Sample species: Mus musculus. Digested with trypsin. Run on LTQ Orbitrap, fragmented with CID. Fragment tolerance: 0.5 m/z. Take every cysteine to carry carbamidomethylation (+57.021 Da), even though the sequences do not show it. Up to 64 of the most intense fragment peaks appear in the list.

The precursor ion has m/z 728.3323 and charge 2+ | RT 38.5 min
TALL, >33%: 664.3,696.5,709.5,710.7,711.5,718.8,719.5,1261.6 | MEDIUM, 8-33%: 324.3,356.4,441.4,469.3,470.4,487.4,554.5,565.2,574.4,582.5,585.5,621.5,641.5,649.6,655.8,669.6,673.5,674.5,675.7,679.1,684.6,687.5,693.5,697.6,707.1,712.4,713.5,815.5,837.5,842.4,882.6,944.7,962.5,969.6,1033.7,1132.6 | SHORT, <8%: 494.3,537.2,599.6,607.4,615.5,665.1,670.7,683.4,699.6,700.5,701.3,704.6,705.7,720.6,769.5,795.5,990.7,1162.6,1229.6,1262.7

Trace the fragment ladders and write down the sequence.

The neutral mass calculated from the precursor m/z 728.3323 and charge 2+ is 1454.650 Da.

Beginning at water plus a proton (19.018), read the y ions from the C-terminus:
y? 494.3: +475.3 = an unread stretch
y? 641.5: +147.2 = F
y? 769.5: +128.0 = K/Q
y? 882.6: +113.1 = L/I
y? 969.6: +87.0 = S
y? 1132.6: +163.0 = Y
y? 1261.6: +129.0 = E
Step from the last y ion to MH+: 194.1 = maybe G + H, or P + P; order not shown

b ions read from the N-terminal end; the starting point is a proton (1.007):
b? 324.3: +323.3 = maybe C(+57.02) + Y, or H + W; order not shown
b? 487.4: +163.1 = Y
b? 574.4: +87.0 = S
b? 687.5: +113.1 = L/I
b? 815.5: +128.0 = K/Q
b? 962.5: +147.0 = F
b? 1033.7: +71.2 = A
b? 1162.6: +128.9 = E
(MH+ - H2O) less the final b ion: 275.0 = maybe C(+57.02) + D, or F + K/Q, or K/Q + M(+15.99); order not shown

So far the sequence reads <gap 194.1>EYSL(K/Q)FAE<gap 275.0>, with masses in place of the unread parts. Leu and Ile weigh the same, so both are written L.

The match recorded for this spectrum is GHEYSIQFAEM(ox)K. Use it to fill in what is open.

194.1 Da is GH, whose residues add up to 194.080.
275.0 Da is M(ox)K, whose residues add up to 275.130.
Whole peptide: calculated 1454.650 Da, measured 1454.650.

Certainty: confident
Assigned peaks: [(494.3, "y4"), (641.5, "y5 +F"), (769.5, "y6 +Q"), (882.6, "y7 +I"), (969.6, "y8 +S"), (1132.6, "y9 +Y"), (1261.6, "y10 +E"), (324.3, "b3 +GHE"), (487.4, "b4 +Y"), (574.4, "b5 +S"), (687.5, "b6 +I"), (815.5, "b7 +Q"), (962.5, "b8 +F"), (1033.7, "b9 +A"), (1162.6, "b10 +E"), (469.3, "b4-H2O"), (719.5, "precursor-H2O++"), (1262.7, "y10 13C")]